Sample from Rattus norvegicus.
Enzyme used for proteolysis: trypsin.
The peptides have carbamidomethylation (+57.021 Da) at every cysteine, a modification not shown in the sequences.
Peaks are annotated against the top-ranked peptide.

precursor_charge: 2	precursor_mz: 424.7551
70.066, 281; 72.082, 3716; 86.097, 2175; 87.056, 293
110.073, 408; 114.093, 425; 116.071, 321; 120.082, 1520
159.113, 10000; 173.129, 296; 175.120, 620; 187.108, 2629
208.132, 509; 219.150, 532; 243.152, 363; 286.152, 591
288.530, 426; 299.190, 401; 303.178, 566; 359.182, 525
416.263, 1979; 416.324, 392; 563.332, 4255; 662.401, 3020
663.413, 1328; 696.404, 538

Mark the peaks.
y1 +R = 175.120; y2 +Q = 303.178; y3 +L = 416.263; y4 +F = 563.332; y5 +V = 662.401; b2 +SV = 187.108; y2-17 = 286.152; a2 = 159.113; immonium V = 72.082; immonium L/I = 86.097; immonium F = 120.082

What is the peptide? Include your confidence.
SVVFLQR
Estimated confidence: 0.99

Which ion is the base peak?
m/z 159.113 is a2: the first 2 residues (SV), charge 1+, minus CO.

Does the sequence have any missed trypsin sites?
Missed sites: 0.

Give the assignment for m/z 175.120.
For m/z 175.120, the assignment is y1: the last residue (R), charge 1+.